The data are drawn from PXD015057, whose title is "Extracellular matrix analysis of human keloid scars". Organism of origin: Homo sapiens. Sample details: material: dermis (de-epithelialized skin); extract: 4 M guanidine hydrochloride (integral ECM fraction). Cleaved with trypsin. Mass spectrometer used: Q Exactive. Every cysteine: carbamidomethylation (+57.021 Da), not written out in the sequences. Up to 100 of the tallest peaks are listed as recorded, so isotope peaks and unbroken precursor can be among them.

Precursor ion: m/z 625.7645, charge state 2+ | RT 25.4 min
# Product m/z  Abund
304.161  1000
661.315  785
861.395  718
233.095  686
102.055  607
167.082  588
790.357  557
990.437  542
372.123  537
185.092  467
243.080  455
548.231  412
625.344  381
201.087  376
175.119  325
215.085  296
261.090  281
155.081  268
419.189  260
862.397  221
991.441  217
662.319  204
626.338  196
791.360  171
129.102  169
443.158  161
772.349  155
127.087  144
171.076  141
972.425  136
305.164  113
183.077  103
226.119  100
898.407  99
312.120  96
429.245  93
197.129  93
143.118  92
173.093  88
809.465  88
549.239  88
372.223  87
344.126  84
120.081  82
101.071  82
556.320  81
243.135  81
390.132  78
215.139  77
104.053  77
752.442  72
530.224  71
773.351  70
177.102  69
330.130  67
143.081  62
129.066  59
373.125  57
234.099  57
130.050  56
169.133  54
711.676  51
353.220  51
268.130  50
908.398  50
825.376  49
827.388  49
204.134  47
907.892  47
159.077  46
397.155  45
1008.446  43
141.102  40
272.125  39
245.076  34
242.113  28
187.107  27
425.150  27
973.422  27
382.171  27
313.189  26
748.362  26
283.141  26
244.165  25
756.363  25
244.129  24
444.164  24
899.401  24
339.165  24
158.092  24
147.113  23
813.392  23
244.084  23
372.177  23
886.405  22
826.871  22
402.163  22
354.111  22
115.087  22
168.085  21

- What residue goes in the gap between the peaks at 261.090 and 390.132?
  Between the peaks lies a gap of 129.042, matching glutamate (E), for which the residue mass is 129.043.

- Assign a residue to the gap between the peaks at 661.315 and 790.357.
  Gap: 129.042 | Match: glutamate (E) | Residue mass: 129.043

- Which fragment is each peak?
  [(175.119, "y1 +R"), (304.161, "y2 +E"), (419.189, "y3 +D"), (548.231, "y4 +E"), (661.315, "y5 +L"), (790.357, "y6 +E"), (861.395, "y7 +A"), (990.437, "y8 +E"), (261.090, "b2 +EM"), (390.132, "b3 +E"), (158.092, "y1-NH3"), (402.163, "y3-NH3"), (530.224, "y4-H2O"), (772.349, "y6-H2O"), (972.425, "y8-H2O"), (243.080, "b2-H2O"), (372.123, "b3-H2O"), (443.158, "b4-H2O"), (102.055, "a1"), (233.095, "a2"), (173.093, "int EA-CO"), (183.077, "int EA-H2O"), (201.087, "int EA"), (215.139, "int EL-CO"), (243.135, "int EL"), (245.076, "int ED"), (312.120, "int EAE-H2O"), (330.130, "int EAE"), (372.177, "int ELE"), (104.053, "imm. M"), (234.099, "a2 iso1"), (244.084, "b2-H2O iso1"), (305.164, "y2 iso1"), (373.125, "b3-H2O iso1"), (444.164, "b4-H2O iso1"), (549.239, "y4 iso1"), (662.319, "y5 iso1"), (773.351, "y6-H2O iso1"), (791.360, "y6 iso1"), (862.397, "y7 iso1"), (973.422, "y8-H2O iso1"), (991.441, "y8 iso1")]

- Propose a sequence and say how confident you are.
  * EMEAELEDER 99%

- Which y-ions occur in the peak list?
  y1, y2, y3, y4, y5, y6, y7 and y8.

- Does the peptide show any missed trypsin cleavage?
  Count: 0.

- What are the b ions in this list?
  b2 and b3.

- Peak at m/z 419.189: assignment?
  The ion y3 gives the peak at m/z 419.189; it corresponds to the last 3 residues (DER), charge 1+.